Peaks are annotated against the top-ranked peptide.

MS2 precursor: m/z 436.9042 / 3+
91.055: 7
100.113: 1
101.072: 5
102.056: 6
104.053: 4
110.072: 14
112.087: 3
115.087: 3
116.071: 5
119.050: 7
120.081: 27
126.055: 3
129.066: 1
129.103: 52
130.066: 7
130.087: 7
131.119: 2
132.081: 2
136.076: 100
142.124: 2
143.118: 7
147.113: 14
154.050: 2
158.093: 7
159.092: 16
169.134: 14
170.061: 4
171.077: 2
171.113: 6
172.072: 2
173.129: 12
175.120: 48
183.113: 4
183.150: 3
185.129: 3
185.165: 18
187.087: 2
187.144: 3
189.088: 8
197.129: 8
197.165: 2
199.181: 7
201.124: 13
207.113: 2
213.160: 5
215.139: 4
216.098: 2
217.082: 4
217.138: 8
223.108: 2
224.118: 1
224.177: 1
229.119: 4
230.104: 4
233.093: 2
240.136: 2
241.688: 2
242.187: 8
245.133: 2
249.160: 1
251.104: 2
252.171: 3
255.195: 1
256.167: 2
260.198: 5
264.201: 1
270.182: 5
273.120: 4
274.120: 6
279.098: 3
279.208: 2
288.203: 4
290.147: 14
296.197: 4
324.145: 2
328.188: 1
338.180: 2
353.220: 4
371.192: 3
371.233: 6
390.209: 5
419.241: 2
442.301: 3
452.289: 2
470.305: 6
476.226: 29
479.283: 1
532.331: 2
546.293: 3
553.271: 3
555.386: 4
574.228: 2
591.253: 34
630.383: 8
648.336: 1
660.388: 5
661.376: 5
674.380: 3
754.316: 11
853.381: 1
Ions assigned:
imm. R-NH3 112.09
imm. Y 136.08
y1-NH3 158.09
imm. W 159.09
b3-H2O^2+ 169.13
int(TV-CO) 173.13
y1 175.12
int(TV-H2O) 183.11
int(LT-CO) 187.14
int(LT-H2O) 197.13
int(TV) 201.12
int(LT) 215.14
b2-H2O 224.18
y3-NH3^2+ 230.10
b2 242.19
int(YD-CO) 251.10
y2-NH3 273.12
int(YD) 279.10
y2 290.15
int(KLTV) 442.30
y3 476.23
b5 555.39
y4-NH3 574.23
y4 591.25
y5 754.32
y6 853.38
Likeliest peptide: IKLTVYDWDR (very strong, 98%)
Modifications: none; Intensity explained: 49%; Observed mass: 1307.691 Da

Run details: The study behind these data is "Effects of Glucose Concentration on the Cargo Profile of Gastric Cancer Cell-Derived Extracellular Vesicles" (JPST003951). Taxon: Mus musculus. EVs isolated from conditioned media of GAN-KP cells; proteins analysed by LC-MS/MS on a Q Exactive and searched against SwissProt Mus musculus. Sample conditions: strain: GAN-KP gastric cancer cells; material: extracellular vesicles from conditioned medium. Digestion of the proteins employed trypsin. MS used: Q Exactive.